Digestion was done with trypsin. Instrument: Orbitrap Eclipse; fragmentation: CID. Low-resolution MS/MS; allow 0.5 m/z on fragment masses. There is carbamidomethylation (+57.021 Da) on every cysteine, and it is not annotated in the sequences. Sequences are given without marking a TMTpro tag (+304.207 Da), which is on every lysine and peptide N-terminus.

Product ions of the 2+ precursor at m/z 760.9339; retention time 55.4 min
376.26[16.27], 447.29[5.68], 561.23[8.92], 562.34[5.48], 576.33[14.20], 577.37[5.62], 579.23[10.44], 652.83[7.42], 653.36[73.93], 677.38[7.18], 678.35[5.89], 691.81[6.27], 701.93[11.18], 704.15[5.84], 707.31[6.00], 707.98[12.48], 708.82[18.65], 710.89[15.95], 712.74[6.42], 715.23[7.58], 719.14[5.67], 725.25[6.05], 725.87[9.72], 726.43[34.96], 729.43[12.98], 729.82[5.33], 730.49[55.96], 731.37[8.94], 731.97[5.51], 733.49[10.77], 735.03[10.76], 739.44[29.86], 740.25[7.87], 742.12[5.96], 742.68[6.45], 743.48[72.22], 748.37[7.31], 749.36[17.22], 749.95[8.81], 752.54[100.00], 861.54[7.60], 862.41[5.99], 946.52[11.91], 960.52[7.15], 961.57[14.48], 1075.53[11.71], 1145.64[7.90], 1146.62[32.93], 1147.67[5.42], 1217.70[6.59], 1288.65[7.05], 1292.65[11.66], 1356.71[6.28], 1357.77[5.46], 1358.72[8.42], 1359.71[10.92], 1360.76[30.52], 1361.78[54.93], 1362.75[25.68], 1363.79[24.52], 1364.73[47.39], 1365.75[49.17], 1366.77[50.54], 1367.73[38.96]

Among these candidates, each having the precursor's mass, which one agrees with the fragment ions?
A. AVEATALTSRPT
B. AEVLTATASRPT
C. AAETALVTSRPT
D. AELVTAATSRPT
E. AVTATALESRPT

C, which is AAETALVTSRPT. Series b and y, matched ions: 5 for A, 3 for B, 10 for C, 5 for D and 6 for E.

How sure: secure, 99%
Peaks accounted for: 376.26 is b1, 447.29 is b2, 561.23 is y5, 576.33 is b3, 577.37 is b3 isotope, 677.38 is b4, 730.49 is b5-H2O, 731.37 is b5-H2O isotope, 748.37 is b5, 861.54 is b6, 960.52 is b7, 1145.64 is y11